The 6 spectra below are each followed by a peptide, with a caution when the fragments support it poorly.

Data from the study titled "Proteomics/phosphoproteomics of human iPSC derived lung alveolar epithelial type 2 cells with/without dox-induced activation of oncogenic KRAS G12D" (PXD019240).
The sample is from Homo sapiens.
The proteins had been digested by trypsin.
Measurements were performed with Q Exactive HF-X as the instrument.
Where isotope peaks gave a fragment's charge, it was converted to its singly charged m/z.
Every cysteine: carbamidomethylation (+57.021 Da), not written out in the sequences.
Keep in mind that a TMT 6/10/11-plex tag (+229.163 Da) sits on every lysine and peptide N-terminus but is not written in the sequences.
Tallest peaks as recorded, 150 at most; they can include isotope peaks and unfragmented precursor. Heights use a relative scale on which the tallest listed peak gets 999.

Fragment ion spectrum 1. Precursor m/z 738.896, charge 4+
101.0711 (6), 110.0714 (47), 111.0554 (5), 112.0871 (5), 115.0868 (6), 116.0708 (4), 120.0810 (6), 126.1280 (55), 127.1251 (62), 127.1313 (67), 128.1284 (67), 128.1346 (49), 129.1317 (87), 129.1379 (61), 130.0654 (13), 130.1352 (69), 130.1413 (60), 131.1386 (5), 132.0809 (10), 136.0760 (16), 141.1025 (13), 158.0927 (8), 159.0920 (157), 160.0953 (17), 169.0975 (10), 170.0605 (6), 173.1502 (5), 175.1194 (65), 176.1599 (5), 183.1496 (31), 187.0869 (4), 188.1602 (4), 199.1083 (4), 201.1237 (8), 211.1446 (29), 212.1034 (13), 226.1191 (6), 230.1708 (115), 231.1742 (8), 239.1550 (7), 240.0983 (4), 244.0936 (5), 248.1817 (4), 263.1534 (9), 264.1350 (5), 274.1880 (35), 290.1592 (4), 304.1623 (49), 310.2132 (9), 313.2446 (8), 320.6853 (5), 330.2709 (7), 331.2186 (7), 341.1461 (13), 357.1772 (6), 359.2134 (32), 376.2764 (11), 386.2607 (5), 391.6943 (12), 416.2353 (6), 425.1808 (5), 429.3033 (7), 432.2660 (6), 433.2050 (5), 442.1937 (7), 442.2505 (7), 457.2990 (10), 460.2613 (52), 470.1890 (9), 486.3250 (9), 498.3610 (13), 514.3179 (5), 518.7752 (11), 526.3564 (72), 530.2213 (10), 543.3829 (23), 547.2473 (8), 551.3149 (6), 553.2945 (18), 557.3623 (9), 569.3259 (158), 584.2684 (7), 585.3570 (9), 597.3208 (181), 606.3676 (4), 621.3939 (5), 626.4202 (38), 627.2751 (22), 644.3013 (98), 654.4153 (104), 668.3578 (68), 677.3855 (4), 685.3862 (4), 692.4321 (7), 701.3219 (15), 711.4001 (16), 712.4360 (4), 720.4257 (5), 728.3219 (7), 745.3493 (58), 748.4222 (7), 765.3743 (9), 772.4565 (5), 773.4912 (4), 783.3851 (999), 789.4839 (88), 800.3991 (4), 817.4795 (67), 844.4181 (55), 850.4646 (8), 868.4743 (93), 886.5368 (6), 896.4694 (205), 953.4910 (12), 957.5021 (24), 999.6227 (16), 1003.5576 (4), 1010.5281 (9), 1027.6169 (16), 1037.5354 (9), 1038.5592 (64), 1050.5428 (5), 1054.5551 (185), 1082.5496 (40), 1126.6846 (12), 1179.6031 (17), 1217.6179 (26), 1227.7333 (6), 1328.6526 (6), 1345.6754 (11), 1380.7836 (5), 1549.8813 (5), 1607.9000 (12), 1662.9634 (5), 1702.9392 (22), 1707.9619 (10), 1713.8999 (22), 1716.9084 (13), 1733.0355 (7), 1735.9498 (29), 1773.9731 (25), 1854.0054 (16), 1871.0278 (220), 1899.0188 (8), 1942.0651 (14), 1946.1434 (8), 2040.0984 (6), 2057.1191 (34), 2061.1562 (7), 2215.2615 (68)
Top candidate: ETHADLWPAKQYPLVTPNEER
Conf.: secure
Runners-up: none found
Monoisotopic mass: 2951.5547 Da | Explained intensity: 84%
Matched peaks: 101.0711 [Imm-Q]; 110.0714 [Imm-H]; 112.0871 [Imm-R-NH3]; 126.1280 [reporter ion]; 127.1251 [reporter ion]; 127.1313 [reporter ion]; 128.1284 [reporter ion]; 128.1346 [reporter ion]; 129.1317 [reporter ion]; 129.1379 [reporter ion]; 130.1352 [reporter ion]; 130.1413 [reporter ion]; 131.1386 [reporter ion]; 136.0760 [Imm-Y]; 141.1025 [internal PA-CO]; 158.0927 [y1-NH3]; 159.0920 [Imm-W]; 160.0953 [Imm-W 13C]; 169.0975 [internal PA]; 175.1194 [y1]; 183.1496 [internal PL-CO]; 199.1083 [internal TP]; 201.1237 [internal VT]; 211.1446 [internal PL]; 212.1034 [internal PN]; 230.1708 [intact tag]; 231.1742 [intact tag 13C]; 244.0936 [internal NE]; 290.1592 [b3-H2O++]; 304.1623 [y2]; 310.2132 [internal PLV]; 331.2186 [a1]; 341.1461 [internal PNE]; 359.2134 [b1]; 425.1808 [internal THAD]; 429.3033 [internal AK]; 432.2660 [a2]; 433.2050 [y3]; 442.1937 [internal TPNE]; 442.2505 [b2-H2O]; 460.2613 [b2]; 470.1890 [internal PNEE]; 486.3250 [internal KQ]; 518.7752 [y9-H2O++]; 526.3564 [internal PAK]; 530.2213 [y4-NH3]; 547.2473 [y4]; 557.3623 [internal AKQ]; 569.3259 [a3]; 597.3208 [b3]; 627.2751 [y5-NH3]; 644.3013 [y5]; 654.4153 [internal PAKQ]; 668.3578 [b4]; 712.4360 [internal WPAK]; 720.4257 [internal AKQY]; 728.3219 [y6-NH3]; 745.3493 [y6]; 765.3743 [b5-H2O]; 783.3851 [b5]; 817.4795 [internal PAKQY]; 844.4181 [y7]; 868.4743 [b11++]; 896.4694 [b6]; 957.5021 [y8]; 1037.5354 [y9-NH3]; 1054.5551 [y9]; 1082.5496 [b7]; 1179.6031 [b8]; 1217.6179 [y10]; 1328.6526 [y11-NH3]; 1345.6754 [y11]; 1607.9000 [b10]; 1702.9392 [y12]; 1707.9619 [a11]; 1735.9498 [b11]; 1773.9731 [y13]; 1854.0054 [y14-NH3]; 1871.0278 [y14]; 1899.0188 [b12]; 2057.1191 [y15]

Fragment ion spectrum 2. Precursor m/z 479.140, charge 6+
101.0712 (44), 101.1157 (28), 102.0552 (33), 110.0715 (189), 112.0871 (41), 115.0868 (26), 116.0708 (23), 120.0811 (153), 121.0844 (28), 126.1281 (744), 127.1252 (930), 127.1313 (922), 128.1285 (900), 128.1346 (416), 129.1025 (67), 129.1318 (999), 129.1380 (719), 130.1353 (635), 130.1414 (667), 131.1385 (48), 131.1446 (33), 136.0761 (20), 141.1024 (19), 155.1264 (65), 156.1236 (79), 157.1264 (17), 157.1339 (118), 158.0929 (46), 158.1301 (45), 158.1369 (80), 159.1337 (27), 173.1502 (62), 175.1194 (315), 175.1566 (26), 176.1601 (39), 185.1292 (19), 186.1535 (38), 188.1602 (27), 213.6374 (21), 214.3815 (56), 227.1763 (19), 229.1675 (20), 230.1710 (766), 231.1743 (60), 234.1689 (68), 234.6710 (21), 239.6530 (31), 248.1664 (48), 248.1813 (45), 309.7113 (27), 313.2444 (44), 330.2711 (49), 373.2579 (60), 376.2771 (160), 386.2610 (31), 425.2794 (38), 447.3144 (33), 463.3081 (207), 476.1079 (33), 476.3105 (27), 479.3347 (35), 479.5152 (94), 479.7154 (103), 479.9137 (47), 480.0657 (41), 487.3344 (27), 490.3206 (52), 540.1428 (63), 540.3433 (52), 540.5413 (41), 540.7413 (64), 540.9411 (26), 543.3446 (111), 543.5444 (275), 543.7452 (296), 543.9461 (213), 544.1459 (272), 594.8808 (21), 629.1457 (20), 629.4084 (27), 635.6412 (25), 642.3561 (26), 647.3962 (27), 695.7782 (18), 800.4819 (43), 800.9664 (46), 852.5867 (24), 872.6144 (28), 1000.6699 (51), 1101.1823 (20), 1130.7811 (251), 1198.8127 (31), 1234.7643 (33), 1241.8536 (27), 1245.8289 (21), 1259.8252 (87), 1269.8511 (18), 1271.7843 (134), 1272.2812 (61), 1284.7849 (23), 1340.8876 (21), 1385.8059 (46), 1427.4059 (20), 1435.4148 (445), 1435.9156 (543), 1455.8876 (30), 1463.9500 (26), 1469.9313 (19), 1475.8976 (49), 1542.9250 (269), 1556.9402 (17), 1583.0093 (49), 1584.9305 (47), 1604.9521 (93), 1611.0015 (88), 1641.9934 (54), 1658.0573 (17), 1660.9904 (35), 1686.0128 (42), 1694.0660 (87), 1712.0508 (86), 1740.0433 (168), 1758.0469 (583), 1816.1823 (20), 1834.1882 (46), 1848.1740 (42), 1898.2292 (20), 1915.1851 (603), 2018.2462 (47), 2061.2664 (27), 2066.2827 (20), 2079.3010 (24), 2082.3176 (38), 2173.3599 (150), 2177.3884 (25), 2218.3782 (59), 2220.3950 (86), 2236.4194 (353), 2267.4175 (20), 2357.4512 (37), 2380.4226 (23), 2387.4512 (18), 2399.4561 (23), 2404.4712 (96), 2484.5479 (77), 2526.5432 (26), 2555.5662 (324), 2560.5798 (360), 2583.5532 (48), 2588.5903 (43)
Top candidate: unidentified

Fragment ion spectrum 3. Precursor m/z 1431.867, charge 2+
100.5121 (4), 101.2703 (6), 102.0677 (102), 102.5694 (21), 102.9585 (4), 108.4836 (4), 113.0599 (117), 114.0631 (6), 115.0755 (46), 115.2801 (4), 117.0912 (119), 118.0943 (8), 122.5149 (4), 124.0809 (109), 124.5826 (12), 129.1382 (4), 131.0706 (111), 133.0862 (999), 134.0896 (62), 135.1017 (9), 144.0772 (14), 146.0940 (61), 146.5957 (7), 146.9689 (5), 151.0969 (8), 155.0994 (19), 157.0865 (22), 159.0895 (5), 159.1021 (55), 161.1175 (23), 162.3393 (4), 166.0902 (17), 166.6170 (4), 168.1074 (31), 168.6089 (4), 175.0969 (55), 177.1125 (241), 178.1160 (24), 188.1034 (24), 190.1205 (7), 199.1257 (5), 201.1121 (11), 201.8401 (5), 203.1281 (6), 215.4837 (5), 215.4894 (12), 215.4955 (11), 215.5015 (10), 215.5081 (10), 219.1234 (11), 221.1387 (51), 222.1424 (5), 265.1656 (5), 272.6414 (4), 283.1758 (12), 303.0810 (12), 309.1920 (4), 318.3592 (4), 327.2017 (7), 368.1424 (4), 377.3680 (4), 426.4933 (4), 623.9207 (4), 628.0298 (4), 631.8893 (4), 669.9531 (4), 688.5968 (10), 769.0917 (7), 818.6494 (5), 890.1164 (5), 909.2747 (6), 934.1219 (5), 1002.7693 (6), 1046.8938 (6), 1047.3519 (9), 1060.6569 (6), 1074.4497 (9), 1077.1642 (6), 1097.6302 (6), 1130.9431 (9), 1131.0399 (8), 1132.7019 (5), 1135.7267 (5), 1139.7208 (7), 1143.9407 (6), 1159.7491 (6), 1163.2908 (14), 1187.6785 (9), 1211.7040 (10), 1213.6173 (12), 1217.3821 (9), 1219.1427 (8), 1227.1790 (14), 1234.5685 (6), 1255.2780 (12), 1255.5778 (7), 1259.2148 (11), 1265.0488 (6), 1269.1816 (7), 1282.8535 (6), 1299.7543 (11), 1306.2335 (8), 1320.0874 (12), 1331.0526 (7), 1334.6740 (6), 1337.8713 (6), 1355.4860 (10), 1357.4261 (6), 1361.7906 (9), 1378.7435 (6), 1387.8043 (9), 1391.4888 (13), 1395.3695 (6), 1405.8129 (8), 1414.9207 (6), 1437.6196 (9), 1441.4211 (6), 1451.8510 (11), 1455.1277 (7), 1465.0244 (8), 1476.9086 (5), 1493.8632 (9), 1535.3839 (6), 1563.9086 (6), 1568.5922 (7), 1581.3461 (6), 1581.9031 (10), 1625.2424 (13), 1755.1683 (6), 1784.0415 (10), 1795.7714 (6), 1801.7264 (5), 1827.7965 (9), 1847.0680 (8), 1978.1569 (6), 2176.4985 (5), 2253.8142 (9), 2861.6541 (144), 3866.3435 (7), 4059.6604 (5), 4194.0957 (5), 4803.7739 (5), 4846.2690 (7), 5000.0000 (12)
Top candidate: no confident match

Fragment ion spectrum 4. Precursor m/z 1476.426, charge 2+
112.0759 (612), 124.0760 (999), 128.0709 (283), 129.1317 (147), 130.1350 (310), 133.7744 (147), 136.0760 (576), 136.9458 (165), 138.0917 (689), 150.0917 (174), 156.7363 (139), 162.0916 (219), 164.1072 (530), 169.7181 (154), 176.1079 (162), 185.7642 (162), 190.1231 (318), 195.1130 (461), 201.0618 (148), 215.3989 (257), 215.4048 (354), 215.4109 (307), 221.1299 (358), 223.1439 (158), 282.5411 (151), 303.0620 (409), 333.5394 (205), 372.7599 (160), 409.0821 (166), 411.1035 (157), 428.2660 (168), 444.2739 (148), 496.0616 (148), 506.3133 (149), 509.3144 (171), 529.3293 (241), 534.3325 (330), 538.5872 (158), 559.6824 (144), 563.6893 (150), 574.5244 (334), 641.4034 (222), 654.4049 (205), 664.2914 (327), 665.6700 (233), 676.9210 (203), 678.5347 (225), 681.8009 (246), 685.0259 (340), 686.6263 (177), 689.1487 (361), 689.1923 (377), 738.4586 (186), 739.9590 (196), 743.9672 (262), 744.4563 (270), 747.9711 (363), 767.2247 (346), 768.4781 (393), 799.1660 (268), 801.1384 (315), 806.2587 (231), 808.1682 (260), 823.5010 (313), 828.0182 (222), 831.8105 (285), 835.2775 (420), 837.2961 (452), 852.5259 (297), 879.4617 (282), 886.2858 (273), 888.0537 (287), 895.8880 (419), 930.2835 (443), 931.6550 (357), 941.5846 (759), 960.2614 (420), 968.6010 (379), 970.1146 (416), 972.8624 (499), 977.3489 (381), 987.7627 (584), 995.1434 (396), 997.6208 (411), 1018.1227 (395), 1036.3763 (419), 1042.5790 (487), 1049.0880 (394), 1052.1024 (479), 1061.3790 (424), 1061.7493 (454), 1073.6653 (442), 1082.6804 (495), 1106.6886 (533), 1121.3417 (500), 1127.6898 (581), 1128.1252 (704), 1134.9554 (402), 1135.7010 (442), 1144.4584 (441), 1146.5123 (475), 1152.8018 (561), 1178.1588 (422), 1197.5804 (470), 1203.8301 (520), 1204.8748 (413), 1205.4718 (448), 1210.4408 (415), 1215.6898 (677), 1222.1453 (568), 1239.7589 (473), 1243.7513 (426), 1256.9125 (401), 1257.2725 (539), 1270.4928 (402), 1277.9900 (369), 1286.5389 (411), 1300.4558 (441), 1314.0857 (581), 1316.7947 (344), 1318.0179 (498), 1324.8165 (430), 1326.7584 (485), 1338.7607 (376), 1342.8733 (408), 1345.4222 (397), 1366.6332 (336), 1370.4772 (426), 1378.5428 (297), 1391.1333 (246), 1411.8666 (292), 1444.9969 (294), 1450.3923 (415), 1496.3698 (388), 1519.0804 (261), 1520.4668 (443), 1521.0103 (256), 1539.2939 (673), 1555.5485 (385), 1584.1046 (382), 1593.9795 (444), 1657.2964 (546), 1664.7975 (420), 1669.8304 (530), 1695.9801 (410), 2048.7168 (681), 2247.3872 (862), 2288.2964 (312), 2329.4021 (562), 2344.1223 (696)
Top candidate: no peptide assigned

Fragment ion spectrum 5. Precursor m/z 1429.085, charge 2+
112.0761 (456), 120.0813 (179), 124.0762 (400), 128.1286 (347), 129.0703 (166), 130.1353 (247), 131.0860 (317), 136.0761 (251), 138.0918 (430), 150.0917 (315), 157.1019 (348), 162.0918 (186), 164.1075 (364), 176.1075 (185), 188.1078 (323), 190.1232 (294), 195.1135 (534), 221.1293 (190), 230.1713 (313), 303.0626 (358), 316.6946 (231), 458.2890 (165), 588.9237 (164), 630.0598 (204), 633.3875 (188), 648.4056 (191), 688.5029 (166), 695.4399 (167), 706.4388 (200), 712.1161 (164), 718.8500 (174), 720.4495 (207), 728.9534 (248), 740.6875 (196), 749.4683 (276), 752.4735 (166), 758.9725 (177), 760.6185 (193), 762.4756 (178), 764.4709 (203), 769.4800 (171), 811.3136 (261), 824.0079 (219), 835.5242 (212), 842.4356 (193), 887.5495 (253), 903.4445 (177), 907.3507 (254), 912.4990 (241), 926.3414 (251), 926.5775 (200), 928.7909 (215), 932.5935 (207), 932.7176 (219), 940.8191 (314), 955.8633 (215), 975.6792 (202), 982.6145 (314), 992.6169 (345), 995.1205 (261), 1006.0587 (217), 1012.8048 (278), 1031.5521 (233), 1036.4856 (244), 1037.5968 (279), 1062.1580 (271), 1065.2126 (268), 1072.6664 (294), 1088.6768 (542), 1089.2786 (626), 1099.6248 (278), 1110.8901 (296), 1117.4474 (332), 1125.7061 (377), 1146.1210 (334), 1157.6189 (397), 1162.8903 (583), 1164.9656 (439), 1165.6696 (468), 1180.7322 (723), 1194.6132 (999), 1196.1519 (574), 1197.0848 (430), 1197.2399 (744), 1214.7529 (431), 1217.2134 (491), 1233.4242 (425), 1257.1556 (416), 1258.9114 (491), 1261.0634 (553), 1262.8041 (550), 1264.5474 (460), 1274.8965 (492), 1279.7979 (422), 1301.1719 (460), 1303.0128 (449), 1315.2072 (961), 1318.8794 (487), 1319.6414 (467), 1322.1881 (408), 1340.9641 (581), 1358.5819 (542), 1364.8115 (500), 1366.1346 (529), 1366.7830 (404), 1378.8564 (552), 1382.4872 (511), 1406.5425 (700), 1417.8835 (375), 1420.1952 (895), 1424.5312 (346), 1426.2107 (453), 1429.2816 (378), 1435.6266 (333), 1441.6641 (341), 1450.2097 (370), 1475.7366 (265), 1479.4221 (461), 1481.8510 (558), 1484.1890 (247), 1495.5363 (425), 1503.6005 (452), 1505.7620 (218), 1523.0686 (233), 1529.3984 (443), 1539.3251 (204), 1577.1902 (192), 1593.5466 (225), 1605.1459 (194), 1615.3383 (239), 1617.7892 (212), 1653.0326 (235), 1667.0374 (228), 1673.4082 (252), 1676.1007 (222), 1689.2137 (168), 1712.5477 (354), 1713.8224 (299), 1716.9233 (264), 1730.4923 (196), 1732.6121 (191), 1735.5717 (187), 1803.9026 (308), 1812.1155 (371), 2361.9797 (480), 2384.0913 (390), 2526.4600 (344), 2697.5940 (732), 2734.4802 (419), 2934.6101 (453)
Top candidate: unknown

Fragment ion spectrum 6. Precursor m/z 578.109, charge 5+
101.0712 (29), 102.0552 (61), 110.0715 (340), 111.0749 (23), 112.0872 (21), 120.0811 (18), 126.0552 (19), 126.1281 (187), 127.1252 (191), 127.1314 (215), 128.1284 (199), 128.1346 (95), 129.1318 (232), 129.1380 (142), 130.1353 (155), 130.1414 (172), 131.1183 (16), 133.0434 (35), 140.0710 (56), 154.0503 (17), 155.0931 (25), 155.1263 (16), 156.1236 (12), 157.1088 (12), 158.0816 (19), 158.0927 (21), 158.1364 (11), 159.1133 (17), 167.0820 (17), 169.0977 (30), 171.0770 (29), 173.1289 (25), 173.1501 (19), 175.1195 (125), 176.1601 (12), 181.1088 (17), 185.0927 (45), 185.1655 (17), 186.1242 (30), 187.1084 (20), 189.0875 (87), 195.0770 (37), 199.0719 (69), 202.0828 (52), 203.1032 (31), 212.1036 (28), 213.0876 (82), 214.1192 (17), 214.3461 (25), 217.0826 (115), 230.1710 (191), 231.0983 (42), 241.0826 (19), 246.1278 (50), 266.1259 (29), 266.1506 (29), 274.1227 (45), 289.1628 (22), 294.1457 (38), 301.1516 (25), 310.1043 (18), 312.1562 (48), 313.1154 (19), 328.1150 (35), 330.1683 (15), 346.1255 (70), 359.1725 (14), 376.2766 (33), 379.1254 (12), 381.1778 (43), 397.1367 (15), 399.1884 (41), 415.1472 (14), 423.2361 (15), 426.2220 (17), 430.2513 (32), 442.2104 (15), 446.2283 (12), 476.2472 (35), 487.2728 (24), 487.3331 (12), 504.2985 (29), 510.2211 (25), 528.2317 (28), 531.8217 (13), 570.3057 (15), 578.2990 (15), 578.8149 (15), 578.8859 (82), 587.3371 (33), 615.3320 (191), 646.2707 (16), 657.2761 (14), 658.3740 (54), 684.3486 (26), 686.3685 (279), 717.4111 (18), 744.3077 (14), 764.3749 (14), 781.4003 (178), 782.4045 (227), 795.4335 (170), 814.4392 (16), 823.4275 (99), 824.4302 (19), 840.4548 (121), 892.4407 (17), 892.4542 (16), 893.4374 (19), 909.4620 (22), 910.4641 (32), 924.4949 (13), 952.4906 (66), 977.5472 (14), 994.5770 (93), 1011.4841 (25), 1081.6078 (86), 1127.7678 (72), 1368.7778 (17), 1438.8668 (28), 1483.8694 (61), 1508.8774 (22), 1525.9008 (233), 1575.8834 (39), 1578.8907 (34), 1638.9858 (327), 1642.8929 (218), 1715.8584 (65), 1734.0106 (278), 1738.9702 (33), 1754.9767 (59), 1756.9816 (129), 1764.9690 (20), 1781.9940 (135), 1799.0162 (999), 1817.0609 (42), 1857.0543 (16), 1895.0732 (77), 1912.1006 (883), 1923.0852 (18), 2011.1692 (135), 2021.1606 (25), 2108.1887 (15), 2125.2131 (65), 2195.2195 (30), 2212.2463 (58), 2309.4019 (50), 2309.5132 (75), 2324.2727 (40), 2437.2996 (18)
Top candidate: unidentified